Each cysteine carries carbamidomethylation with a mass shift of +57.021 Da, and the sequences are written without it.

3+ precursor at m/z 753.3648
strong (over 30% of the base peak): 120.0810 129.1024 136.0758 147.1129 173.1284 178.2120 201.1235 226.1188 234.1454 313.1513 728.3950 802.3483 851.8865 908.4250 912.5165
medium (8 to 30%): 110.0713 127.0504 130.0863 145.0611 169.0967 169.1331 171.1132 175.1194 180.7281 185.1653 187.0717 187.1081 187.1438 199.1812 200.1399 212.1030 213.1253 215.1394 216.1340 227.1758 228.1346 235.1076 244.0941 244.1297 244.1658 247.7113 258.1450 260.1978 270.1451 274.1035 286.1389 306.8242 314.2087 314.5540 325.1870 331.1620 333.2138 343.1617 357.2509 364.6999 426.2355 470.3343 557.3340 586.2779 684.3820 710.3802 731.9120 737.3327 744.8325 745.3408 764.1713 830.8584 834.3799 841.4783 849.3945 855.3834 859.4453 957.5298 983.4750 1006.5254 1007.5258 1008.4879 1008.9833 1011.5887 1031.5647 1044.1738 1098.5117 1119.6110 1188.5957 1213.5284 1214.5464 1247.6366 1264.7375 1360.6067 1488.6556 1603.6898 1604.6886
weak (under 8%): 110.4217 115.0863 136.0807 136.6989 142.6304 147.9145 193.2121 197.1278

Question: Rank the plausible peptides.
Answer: (ac)-TVSLIVDGAFDDKGFNESSSK
Confidence in the match: near certain, 99%
Also possible: none close

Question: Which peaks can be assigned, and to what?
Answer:
ion	m/z
y1	147.1129
y2	234.1454
y8	855.3834
y9	983.4750
y10	1098.5117
y11	1213.5284
y12	1360.6067
y14	1488.6556
y14++	744.8325
y15	1603.6898
y15++	802.3483
y16++	851.8865
y17++	908.4250
y19++	1008.4879
y1-H2O	129.1024
y1-NH3	130.0863
y2-H2O	216.1340
a2	215.1394
int(DGA)	244.0941
int(SLI)	314.2087
int(VDGA)	343.1617
imm. F	120.0810
y14++ isotope	745.3408
y19++ isotope	1008.9833
y11 isotope	1214.5464
y15 isotope	1604.6886

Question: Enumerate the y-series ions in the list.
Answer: y1, y2, y8, y9, y10, y11, y12, y14, y15, y16, y17 and y19.

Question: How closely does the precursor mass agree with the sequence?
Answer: That is an error of -1.1 ppm, since the calculated m/z is 753.3656.

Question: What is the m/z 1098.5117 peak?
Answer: What appears at m/z 1098.5117 is y10, namely the last 10 residues (DKGFNESSSK), charge 1+.